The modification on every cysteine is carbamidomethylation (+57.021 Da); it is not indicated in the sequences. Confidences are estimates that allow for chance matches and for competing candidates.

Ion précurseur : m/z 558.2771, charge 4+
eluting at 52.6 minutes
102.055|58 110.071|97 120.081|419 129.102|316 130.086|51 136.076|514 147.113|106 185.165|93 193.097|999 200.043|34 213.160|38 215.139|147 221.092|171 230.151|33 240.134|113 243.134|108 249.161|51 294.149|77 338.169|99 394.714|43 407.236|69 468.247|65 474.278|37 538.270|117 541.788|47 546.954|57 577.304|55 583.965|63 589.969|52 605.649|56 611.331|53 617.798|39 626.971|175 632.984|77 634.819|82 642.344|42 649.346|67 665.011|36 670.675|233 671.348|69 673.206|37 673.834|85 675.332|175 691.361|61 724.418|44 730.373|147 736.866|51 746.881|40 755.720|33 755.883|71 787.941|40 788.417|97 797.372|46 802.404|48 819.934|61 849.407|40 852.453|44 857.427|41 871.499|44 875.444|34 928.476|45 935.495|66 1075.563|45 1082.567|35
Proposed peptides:
1) GYIEEKELDAFFLHMLM(+15.99)K: 0.98
Molecular formula: C103H156N22O29S2 | Explained intensity: 75% | Cleavages seen: 16 of 17 | Source protein: Secretagogin (SCGN, O76038)
Fragment assignments: imm(E) (102.055) | imm(H) (110.071) | imm(F) (120.081) | y1-H2O (129.102) | y1-NH3 (130.086) | imm(Y) (136.076) | y1 (147.113) | a2 (193.097) | internal-IE-CO (215.139) | b2 (221.092) | y2-CH4SO (230.151) | internal-IE (243.134) | y2 (294.149) | y5++ (338.169) | y6++ (394.714) | y3 (407.236) | y7++ (468.247) | y4-CH4SO (474.278) | y4 (538.270) | y8++ (541.788) | y13+++ (546.954) | y9++ (577.304) | y14+++ (589.969) | y15+++ (632.984) | y10++ (634.819) | y16+++ (670.675) | y5 (675.332) | y11++ (691.361) | y6-CH4SO (724.418) | y12-H2O++ (746.881) | y12++ (755.883) | y6 (788.417) | y13++ (819.934) | b7 (849.407) | y14-H2O++ (875.444) | y7 (935.495) | y8 (1082.567)

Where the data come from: Sample species: Homo sapiens. Digestion enzyme: trypsin. Frag. method: HCD.